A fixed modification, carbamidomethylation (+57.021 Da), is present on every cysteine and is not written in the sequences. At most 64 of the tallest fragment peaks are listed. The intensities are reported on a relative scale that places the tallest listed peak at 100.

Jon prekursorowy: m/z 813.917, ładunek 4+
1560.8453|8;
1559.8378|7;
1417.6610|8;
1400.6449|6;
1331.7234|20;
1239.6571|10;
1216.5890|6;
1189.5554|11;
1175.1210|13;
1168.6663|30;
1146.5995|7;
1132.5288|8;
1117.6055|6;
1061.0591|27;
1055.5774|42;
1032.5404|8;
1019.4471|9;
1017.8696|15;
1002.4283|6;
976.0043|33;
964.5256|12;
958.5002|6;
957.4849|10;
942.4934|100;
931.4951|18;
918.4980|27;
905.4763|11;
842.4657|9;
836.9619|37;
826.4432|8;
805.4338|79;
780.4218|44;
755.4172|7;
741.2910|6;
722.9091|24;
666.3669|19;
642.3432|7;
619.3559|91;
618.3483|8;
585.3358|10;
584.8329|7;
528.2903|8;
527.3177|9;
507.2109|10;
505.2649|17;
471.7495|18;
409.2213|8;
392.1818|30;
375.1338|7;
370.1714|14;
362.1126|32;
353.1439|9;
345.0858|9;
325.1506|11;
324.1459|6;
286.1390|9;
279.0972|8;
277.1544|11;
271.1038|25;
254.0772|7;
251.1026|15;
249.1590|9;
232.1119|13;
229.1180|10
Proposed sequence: SNCVDSLKDLGLDYLDLYLIHWPLSFR (high, 99%)
Formula: C150H226N36O43S | Theoretical neutral mass: 3251.6325 Da | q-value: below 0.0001 | Measured neutral mass: 3251.639 Da | Order taken from the database: S1-N2, D5-L7, P23-L24, S25-R27
Fragment assignments:
229.12: int DL
249.16: int YL-CO
251.10: int DY-CO
277.15: int YL
279.10: int DY
286.14: int DLG
324.15: int HW
345.09: b3-NH3
362.11: b3
375.13: int CVD
392.18: int LDY
409.22: y3
471.75: y7 2+
505.26: int LDYL
507.21: int DYLD
528.29: y8 2+
584.83: y9 2+
585.34: y9 2+ isotope
619.36: y5
666.37: y10 2+
722.91: y11 2+
780.42: y12 2+
805.43: y6
826.44: y20 3+
836.96: y13 2+
918.50: y14 2+
931.50: y23 3+
942.49: y7
964.53: y24 3+
976.00: y15 2+
1002.43: b9-NH3
1017.87: y25 3+
1019.45: b9
1032.54: y16 2+
1055.58: y8
1061.06: y17 2+
1117.61: y18 2+
1132.53: b10
1168.67: y9
1175.12: y19 2+
1189.56: b11
1331.72: y10
1400.64: b13-NH3
1417.66: b13
1559.84: y12
1560.85: y12 isotope

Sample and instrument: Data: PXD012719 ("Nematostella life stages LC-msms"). The sample analysed here came from Nematostella vectensis. The sample was digested using trypsin. The instrument was Q Exactive, and the fragmentation method was HCD.